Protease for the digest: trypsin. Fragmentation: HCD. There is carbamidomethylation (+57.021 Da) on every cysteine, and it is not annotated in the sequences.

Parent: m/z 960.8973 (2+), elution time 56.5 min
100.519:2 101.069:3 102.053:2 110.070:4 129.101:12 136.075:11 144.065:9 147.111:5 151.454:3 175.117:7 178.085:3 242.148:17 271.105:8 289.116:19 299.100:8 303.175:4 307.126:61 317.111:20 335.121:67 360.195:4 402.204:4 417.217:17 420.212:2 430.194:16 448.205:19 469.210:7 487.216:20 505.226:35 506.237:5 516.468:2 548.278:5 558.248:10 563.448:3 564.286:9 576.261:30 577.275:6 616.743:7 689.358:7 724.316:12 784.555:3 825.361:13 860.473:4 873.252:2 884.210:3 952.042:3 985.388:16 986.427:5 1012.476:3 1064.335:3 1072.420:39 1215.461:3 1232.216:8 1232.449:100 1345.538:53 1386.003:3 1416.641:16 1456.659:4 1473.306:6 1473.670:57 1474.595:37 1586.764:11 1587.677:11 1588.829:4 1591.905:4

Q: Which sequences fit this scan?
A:
1) [Acetyl]-EYLGAICSCTCFGGQR (0.99)

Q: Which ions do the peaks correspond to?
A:
1232.449,y10
335.121,b2
307.126,a2
1345.538,y11
1072.420,y9
505.226,b4
576.261,b5
317.111,b2-18
487.216,b4-18
448.205,b3
242.148,internal LGA
417.217,y4
985.388,y8
430.194,b3-18
825.361,y7
724.316,y6
136.075,immonium Y
558.248,b5-18
144.065,a1
564.286,y5
175.117,y1
360.195,y3
303.175,y2
101.069,immonium Q
420.212,a3
102.053,immonium E

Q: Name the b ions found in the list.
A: b2, b3, b4 and b5.

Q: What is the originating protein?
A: Fibronectin (FN1, P02751), residues 2402 to 2417.

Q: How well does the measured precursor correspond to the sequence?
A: Error in ppm: -8.5 (calculated m/z 960.9055).